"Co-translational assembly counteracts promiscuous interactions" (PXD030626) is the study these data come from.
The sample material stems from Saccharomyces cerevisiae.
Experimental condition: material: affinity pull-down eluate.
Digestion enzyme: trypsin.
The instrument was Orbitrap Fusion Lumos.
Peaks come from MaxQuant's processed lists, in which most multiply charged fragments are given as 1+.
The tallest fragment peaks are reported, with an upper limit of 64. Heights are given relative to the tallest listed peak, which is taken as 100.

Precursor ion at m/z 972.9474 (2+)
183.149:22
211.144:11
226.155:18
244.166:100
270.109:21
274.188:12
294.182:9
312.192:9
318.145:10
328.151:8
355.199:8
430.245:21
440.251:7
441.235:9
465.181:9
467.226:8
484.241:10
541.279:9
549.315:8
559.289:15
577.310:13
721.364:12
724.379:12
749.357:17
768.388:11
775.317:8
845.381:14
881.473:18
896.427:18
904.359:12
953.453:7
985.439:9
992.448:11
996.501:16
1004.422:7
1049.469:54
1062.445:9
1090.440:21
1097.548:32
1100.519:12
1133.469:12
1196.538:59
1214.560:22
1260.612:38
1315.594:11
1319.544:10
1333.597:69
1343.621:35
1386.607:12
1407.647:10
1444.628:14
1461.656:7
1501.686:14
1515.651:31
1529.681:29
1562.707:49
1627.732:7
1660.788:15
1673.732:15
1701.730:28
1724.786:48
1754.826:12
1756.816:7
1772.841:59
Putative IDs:
  GDPITQHFGFGNDEWPK, 99%
Modifications: none | Calculated monoisotopic mass: 1943.8802 Da | Precursor mass error: +0.0 ppm | Share of listed intensity explained: 63% | Cleavages seen: 12 of 16
Fragment assignments: y2 +PK = 244.166; y3 +W = 430.245; y4 +E = 559.289; y7 +GND = 845.381; y8 +F = 992.448; y9 +G = 1049.469; y10 +F = 1196.538; y11 +H = 1333.597; y12 +Q = 1461.656; y13 +T = 1562.707; y15 +PI = 1772.841; b3 +GDP = 270.109; b5 +IT = 484.241; b7 +QH = 749.357; b8 +F = 896.427; b9 +G = 953.453; b10 +F = 1100.519; b13 +GND = 1386.607; b14 +E = 1515.651; b15 +W = 1701.730; y2-H2O = 226.155; y4-H2O = 541.279; y11-H2O = 1315.594; y12-NH3 = 1444.628; y15-H2O = 1754.826; a7 = 721.364; a15 = 1673.732; internal-PI-CO = 183.149; internal-PI = 211.144; internal-PIT-H2O = 294.182; internal-PIT = 312.192; internal-PITQ = 440.251; internal-PITQH = 577.310; internal-PITQHF = 724.379